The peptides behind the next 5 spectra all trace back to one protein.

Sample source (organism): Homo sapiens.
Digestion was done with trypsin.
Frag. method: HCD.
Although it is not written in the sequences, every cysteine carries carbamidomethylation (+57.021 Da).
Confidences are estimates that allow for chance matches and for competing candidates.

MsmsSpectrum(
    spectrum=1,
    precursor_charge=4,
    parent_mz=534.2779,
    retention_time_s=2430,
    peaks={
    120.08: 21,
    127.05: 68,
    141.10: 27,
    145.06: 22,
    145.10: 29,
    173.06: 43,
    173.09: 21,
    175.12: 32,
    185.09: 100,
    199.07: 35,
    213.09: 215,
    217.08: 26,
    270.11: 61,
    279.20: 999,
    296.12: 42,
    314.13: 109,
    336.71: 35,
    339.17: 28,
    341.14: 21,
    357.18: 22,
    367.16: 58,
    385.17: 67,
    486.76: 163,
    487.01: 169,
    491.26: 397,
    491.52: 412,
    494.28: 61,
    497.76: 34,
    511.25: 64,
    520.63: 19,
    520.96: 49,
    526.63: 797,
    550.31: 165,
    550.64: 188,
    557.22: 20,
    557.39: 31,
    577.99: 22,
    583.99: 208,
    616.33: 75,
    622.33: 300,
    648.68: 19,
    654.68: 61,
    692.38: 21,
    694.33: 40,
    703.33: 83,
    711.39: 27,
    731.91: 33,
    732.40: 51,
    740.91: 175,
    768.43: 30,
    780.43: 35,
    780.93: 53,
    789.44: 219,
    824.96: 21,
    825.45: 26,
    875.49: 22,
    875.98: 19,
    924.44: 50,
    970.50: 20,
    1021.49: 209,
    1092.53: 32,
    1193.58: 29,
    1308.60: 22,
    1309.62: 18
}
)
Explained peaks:
| m/z | ion |
|---|---|
| 175.12 | y1 |
| 557.39 | y4 |
| 279.20 | y4^2 |
| 336.71 | y5^2 |
| 692.38 | y11^2 |
| 740.91 | y12^2 |
| 494.28 | y12^3 |
| 789.44 | y13^2 |
| 526.63 | y13^3 |
| 824.96 | y14^2 |
| 550.31 | y14^3 |
| 875.49 | y15^2 |
| 583.99 | y15^3 |
| 622.33 | y16^3 |
| 654.68 | y17^3 |
| 491.26 | y17^4 |
| 173.06 | b2 |
| 270.11 | b3 |
| 557.22 | b6 |
| 731.91 | y12-H2O^2 |
| 732.40 | y12-NH3^2 |
| 780.43 | y13-H2O^2 |
| 780.93 | y13-NH3^2 |
| 145.06 | a2 |
| 145.10 | int TA-CO |
| 173.09 | int TA |
| 185.09 | int PS |
| 199.07 | int DT-H2O |
| 213.09 | int DP |
| 217.08 | int DT |
| 296.12 | int PDT-H2O |
| 314.13 | int PDT |
| 385.17 | int PDTA |
| 491.52 | y17^4 isotope |
| 550.64 | y14^3 isotope |
Leading candidate: GDPDTAPPSERPLEDLRLR
Assignment confidence: 99%

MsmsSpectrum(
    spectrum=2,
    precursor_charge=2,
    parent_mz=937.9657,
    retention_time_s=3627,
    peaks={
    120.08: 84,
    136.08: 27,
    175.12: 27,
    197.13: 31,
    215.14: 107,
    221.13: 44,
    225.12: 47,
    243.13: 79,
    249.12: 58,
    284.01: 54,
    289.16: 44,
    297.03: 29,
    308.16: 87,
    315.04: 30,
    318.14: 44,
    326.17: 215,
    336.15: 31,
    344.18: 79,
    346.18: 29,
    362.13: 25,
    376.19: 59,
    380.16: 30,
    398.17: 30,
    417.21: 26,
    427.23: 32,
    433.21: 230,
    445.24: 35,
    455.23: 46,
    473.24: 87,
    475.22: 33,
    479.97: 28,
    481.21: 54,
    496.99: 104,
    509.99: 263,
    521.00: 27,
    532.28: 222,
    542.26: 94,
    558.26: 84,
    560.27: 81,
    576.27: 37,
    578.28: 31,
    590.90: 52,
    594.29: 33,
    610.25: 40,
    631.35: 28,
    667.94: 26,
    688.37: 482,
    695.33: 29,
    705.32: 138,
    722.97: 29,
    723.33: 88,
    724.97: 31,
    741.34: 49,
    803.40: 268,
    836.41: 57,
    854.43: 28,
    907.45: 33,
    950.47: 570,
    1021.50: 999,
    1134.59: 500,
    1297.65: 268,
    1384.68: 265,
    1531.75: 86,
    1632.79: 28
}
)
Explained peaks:
| m/z | ion |
|---|---|
| 175.12 | y1 |
| 289.16 | y3 |
| 376.19 | y4 |
| 433.21 | y5 |
| 532.28 | y6 |
| 631.35 | y7 |
| 688.37 | y8 |
| 803.40 | y9 |
| 950.47 | y10 |
| 1021.50 | y11 |
| 1134.59 | y12 |
| 1297.65 | y13 |
| 1384.68 | y14 |
| 1531.75 | y15 |
| 1632.79 | y16 |
| 243.13 | b2 |
| 344.18 | b3 |
| 578.28 | b5 |
| 741.34 | b6 |
| 854.43 | b7 |
| 225.12 | b2-H2O |
| 326.17 | b3-H2O |
| 473.24 | b4-H2O |
| 560.27 | b5-H2O |
| 723.33 | b6-H2O |
| 836.41 | b7-H2O |
| 907.45 | b8-H2O |
| 215.14 | a2 |
| 221.13 | int TF-CO |
| 249.12 | int TF |
| 318.14 | int TFS-H2O |
| 336.15 | int TFS |
| 380.16 | int FSY-H2O |
| 398.17 | int FSY |
| 120.08 | imm. F |
| 136.08 | imm. Y |
Leading candidate: ELTFSYIAFDGVVGSGGR
Assignment confidence: 99%

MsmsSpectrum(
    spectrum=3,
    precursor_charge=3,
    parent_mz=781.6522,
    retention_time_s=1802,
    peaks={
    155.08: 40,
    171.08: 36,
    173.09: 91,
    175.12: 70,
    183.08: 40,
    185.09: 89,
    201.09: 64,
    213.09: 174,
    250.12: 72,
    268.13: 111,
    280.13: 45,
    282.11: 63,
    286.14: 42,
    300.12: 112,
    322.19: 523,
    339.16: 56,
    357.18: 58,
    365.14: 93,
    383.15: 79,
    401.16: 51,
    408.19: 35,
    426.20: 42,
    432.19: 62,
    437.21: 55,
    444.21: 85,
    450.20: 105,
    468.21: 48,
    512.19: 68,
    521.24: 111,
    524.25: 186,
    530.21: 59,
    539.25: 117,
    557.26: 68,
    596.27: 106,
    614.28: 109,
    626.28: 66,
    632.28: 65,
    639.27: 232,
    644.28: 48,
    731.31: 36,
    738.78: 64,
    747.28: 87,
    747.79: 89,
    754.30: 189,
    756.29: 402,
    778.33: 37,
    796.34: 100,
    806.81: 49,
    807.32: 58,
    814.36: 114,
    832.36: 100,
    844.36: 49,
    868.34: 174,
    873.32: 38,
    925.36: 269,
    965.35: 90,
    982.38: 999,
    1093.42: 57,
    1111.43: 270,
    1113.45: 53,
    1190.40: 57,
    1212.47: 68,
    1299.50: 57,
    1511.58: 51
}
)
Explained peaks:
| m/z | ion |
|---|---|
| 175.12 | y1 |
| 322.19 | y2 |
| 437.21 | y3 |
| 524.25 | y4 |
| 639.27 | y5 |
| 754.30 | y6 |
| 868.34 | y7 |
| 925.36 | y8 |
| 982.38 | y9 |
| 1111.43 | y10 |
| 1212.47 | y11 |
| 1299.50 | y12 |
| 1511.58 | y14 |
| 756.29 | y14^2 |
| 806.81 | y15^2 |
| 201.09 | b2 |
| 557.26 | b6 |
| 644.28 | b7 |
| 731.31 | b8 |
| 832.36 | b9 |
| 965.35 | y9-NH3 |
| 1093.42 | y10-H2O |
| 747.28 | y14-H2O^2 |
| 747.79 | y14-NH3^2 |
| 183.08 | b2-H2O |
| 280.13 | b3-H2O |
| 468.21 | b5-H2O |
| 539.25 | b6-H2O |
| 626.28 | b7-H2O |
| 814.36 | b9-H2O |
| 1113.45 | b12-H2O |
| 173.09 | a2 |
| 185.09 | int PS |
| 213.09 | int PD |
| 268.13 | int PST-H2O |
| 282.11 | int PDS-H2O |
| 286.14 | int PST |
| 300.12 | int PDS |
| 357.18 | int APST |
| 401.16 | int STPD |
| 444.21 | int PSTAS |
| 530.21 | int PDSTE |
| 807.32 | y15^2 isotope |
Leading candidate: EAPSTASSTPDSTEGGNDDSDFR
Assignment confidence: 99%

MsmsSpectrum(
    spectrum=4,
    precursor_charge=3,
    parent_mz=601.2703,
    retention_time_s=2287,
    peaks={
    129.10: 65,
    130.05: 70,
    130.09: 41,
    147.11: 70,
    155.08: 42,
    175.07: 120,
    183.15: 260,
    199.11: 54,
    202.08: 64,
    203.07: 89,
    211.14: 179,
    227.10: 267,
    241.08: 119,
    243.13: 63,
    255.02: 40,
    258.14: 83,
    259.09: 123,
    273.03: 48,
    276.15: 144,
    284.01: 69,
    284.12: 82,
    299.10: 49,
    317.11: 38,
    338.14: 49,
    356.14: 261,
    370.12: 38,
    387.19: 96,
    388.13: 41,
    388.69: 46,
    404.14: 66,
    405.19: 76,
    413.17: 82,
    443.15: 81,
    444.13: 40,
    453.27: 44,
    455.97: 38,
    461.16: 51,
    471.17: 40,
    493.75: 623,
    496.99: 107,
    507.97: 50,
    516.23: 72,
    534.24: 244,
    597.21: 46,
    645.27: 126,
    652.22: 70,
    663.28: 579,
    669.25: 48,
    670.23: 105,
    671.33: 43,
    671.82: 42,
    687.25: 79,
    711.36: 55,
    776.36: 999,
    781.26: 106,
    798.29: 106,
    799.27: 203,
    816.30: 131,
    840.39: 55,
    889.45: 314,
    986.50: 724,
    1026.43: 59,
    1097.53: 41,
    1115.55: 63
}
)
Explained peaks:
| m/z | ion |
|---|---|
| 147.11 | y1 |
| 276.15 | y2 |
| 405.19 | y3 |
| 534.24 | y4 |
| 663.28 | y5 |
| 776.36 | y6 |
| 388.69 | y6^2 |
| 889.45 | y7 |
| 986.50 | y8 |
| 493.75 | y8^2 |
| 1115.55 | y9 |
| 203.07 | b2 |
| 317.11 | b3 |
| 404.14 | b4 |
| 461.16 | b5 |
| 687.25 | b7 |
| 816.30 | b8 |
| 1026.43 | b10 |
| 129.10 | y1-H2O |
| 130.09 | y1-NH3 |
| 258.14 | y2-H2O |
| 387.19 | y3-H2O |
| 516.23 | y4-H2O |
| 645.27 | y5-H2O |
| 1097.53 | y9-H2O |
| 299.10 | b3-H2O |
| 443.15 | b5-H2O |
| 444.13 | b5-NH3 |
| 669.25 | b7-H2O |
| 670.23 | b7-NH3 |
| 798.29 | b8-H2O |
| 799.27 | b8-NH3 |
| 175.07 | a2 |
| 155.08 | int GP |
| 183.15 | int PL-CO |
| 199.11 | int PE-CO |
| 202.08 | int SN |
| 211.14 | int PL |
| 227.10 | int PE |
| 241.08 | int EE-H2O |
| 243.13 | int LE |
| 259.09 | int EE |
| 284.12 | int GPE |
| 356.14 | int PEE |
| 370.12 | int EEE-H2O |
| 388.13 | int EEE |
| 413.17 | int GPEE |
| 453.27 | int EPLL |
Leading candidate: DSNSGPEEPLLEEEEK
Assignment confidence: 99%

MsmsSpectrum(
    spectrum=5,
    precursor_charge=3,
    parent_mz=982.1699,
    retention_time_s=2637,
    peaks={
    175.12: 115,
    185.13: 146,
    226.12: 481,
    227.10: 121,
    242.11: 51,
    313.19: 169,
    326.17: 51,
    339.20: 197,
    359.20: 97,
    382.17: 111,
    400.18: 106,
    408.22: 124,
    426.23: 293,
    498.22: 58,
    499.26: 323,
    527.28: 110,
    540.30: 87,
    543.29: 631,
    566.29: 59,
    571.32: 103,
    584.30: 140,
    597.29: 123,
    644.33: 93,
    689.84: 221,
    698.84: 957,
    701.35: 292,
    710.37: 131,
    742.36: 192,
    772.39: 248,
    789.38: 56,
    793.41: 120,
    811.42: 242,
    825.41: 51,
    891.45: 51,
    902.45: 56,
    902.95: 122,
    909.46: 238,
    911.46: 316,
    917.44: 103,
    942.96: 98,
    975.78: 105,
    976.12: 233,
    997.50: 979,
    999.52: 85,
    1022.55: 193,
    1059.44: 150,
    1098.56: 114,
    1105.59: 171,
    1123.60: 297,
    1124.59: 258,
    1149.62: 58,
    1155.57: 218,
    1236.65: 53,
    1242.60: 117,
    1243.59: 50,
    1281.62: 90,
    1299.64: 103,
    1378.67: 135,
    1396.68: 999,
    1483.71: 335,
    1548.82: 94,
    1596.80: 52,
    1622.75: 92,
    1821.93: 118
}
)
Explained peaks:
| m/z | ion |
|---|---|
| 175.12 | y1 |
| 359.20 | y3 |
| 543.29 | y5 |
| 644.33 | y6 |
| 701.35 | y7 |
| 772.39 | y8 |
| 997.50 | y10 |
| 499.26 | y10^2 |
| 1098.56 | y11 |
| 1155.57 | y12 |
| 1242.60 | y13 |
| 1299.64 | y14 |
| 1396.68 | y15 |
| 698.84 | y15^2 |
| 1483.71 | y16 |
| 742.36 | y16^2 |
| 1596.80 | y17 |
| 1821.93 | y19 |
| 911.46 | y19^2 |
| 185.13 | b2 |
| 313.19 | b3 |
| 584.30 | b6 |
| 909.46 | b9 |
| 1022.55 | b10 |
| 1123.60 | b11 |
| 1548.82 | b15 |
| 1281.62 | y14-H2O |
| 1378.67 | y15-H2O |
| 689.84 | y15-H2O^2 |
| 902.45 | y19-H2O^2 |
| 902.95 | y19-NH3^2 |
| 566.29 | b6-H2O |
| 891.45 | b9-H2O |
| 1105.59 | b11-H2O |
| 226.12 | int QP |
| 227.10 | int PE |
| 242.11 | int SPG |
| 326.17 | int PEV |
| 339.20 | int PQL |
| 400.18 | int QPSS |
| 426.23 | int PQLS |
| 498.22 | int PSSPE |
| 540.30 | int PEVLT |
| 597.29 | int PSSPEV |
Leading candidate: LAQPSSPEVLTPQLSPGSGTPQAGTPSPSR
Assignment confidence: 99%

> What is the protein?
Reticulon-2 (RTN2, O75298).

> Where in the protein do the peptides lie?
EAPSTASSTPDSTEGGNDDSDFR (13-35), ELTFSYIAFDGVVGSGGR (61-78), GDPDTAPPSERPLEDLRLR (125-143), LAQPSSPEVLTPQLSPGSGTPQAGTPSPSR (194-223), DSNSGPEEPLLEEEEK (226-241).

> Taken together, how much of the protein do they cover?
They account for 106 of the protein's 545 residues (19%).